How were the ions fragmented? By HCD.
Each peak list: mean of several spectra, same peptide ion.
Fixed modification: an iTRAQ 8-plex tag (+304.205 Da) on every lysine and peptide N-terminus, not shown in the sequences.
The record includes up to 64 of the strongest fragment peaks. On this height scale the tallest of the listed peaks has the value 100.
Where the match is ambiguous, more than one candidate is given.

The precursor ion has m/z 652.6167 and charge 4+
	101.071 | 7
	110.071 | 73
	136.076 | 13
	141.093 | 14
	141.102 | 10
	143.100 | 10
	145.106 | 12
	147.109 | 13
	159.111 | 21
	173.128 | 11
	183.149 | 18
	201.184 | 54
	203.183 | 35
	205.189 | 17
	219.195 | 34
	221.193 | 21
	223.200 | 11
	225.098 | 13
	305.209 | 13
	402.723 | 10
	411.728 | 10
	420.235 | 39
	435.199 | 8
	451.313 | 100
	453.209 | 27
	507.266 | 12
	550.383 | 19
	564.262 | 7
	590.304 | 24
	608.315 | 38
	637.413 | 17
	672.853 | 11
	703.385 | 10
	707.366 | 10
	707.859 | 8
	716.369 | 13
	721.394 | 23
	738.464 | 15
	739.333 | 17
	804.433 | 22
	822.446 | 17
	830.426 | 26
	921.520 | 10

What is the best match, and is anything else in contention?
DSTITVGTQHSLDPLTSVK (confidence 0.99)

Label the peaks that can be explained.
451.313 -> y1, 110.071 -> immonium H, 420.235 -> b1, 608.315 -> b3, 453.209 -> internal-HSLD, 830.426 -> b13^2+, 590.304 -> b3-H2O, 721.394 -> b4, 804.433 -> b5-H2O, 550.383 -> y2, 637.413 -> y3, 822.446 -> b5, 738.464 -> y4, 716.369 -> b11^2+, 305.209 -> whole tag, 225.098 -> internal-HS, 507.266 -> b2, 672.853 -> b10^2+, 921.520 -> b6, 707.366 -> b11-H2O^2+, 703.385 -> b4-H2O, 707.859 -> b11-NH3^2+, 101.071 -> immonium Q